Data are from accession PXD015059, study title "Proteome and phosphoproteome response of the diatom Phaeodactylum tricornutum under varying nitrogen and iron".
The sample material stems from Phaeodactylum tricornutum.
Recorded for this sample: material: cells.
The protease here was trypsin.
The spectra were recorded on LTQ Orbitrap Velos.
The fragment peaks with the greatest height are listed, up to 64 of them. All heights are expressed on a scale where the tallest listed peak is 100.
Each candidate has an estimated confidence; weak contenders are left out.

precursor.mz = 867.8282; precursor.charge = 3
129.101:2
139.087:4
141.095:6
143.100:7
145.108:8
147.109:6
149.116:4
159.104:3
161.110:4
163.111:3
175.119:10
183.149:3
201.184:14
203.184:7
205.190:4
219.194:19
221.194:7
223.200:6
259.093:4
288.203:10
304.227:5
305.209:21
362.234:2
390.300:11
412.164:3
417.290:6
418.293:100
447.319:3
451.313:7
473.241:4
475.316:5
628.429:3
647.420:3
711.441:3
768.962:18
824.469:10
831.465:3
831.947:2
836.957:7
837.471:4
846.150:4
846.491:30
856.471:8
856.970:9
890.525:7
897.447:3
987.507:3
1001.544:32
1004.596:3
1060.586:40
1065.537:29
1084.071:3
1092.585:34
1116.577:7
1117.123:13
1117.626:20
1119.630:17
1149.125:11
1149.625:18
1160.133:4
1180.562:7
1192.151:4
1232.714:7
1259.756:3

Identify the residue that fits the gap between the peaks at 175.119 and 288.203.
Measured gap 113.084 versus residue mass 113.084: a match to leucine or isoleucine (L/I).

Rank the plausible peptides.
[iTRAQ8plex]-LPLFDVK[iTRAQ8plex]DPASVM[Oxidation]FELR
Assignment confidence: high, 99%

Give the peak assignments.
| m/z | ion |
|---|---|
| 175.119 | y1 |
| 288.203 | y2 |
| 897.447 | y7 |
| 1065.537 | y9 |
| 1180.562 | y10 |
| 856.471 | y12++ |
| 987.507 | y14++ |
| 1092.585 | y16++ |
| 418.293 | b1 |
| 628.429 | b3 |
| 890.525 | b5 |
| 711.441 | b7++ |
| 768.962 | b8++ |
| 1001.544 | y9-CH4SO |
| 824.469 | y12-CH4SO++ |
| 1060.586 | y16-CH4SO++ |
| 1084.071 | y16-NH3++ |
| 1149.125 | b15-NH3++ |
| 390.300 | a1 |
| 846.491 | prec-CH4SO+++ |
| 473.241 | internal PLFD |
| 305.209 | tag ion |
| 856.970 | y12++ iso1 |
| 1149.625 | b15-NH3++ iso1 |

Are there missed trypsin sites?
Missed sites: 1, after K7.

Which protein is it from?
Multifunctional fusion protein (rbcS, Q9TK51), residues 53 to 69.

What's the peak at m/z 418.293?
Identity of m/z 418.293: b1 - the first residue (L), charge 1+.

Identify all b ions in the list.
b1, b3, b5, b7 and b8.